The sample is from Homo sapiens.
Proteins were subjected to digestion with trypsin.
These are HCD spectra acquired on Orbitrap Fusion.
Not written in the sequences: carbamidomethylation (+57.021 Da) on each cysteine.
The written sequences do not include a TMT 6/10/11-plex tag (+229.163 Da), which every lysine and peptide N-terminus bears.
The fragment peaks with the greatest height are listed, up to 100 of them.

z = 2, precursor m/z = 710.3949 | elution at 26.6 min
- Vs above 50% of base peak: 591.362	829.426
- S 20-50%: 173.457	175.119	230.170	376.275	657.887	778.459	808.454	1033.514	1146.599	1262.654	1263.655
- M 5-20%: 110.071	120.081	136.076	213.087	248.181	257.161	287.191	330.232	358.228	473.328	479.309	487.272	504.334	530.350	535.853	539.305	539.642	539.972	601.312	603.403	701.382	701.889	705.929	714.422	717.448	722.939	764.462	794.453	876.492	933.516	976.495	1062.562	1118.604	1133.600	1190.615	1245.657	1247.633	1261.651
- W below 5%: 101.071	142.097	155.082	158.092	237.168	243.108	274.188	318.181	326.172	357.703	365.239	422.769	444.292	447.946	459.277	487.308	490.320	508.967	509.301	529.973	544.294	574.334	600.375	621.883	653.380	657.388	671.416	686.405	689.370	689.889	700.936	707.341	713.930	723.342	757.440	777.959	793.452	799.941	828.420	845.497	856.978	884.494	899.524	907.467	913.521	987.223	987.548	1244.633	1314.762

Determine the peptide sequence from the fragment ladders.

From precursor m/z 710.3949 and charge 2+, the neutral mass comes to 1418.775 Da.

Stepping through the y ions from the C-terminus, beginning from water plus a proton (19.018):
y1 175.119: +156.101 = R
y2 274.188: +99.069 = V
y4 444.292: +170.104 = possibly A + V, or G + L/I (order not shown)
y5 591.362: +147.070 = F
y 876.492: +285.130 = possibly E + R, or V + W (order not shown)
y 933.516: +57.024 = G
y 1062.562: +129.046 = E
y 1133.600: +71.038 = A
From the last y ion to the intact peptide (MH+): 286.18 = G with the terminal +229.16

b series, read from the N-terminus, beginning at a proton (1.007):
b1 287.191: +286.184 = G with the terminal +229.16
b2 358.228: +71.037 = A
b3 487.272: +129.044 = E
b4 544.294: +57.022 = G
b5 601.312: +57.018 = G
b7 829.426: +228.114 = possibly D + L/I, or E + V (order not shown)
b8 976.495: +147.069 = F
b9 1033.514: +57.019 = G
b10 1146.599: +113.085 = L/I
b11 1245.657: +99.058 = V
What is left from the last b ion to MH+ less water: 156.11 = R

So far the sequence reads GAEGG<gap 228.114>FGLVR, with masses in place of the unread parts. L is written for L/I.

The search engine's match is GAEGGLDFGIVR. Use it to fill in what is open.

The gap of 228.114 is LD, calculated 228.111.
Total: 1418.772 Da calculated, 1418.775 Da from the precursor.

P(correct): 99%
Marked peaks:
* 591.362 = y5
* 829.426 = b7
* 1033.514 = b9
* 230.170 = whole tag
* 175.119 = y1
* 1146.599 = b10
* 933.516 = y9
* 487.272 = b3
* 120.081 = immonium F
* 257.161 = y2-NH3
* 976.495 = b8
* 1245.657 = b11
* 701.889 = prec-H2O^2+ isotope
* 358.228 = b2
* 1133.600 = y11
* 1062.562 = y10
* 1118.604 = a10
* 601.312 = b5
* 287.191 = b1
* 876.492 = y8
* 701.382 = prec-H2O^2+
* 330.232 = a2
* 158.092 = y1-NH3
* 274.188 = y2
* 544.294 = b4
* 459.277 = a3
* 318.181 = int FGI
* 574.334 = y5-NH3
* 444.292 = y4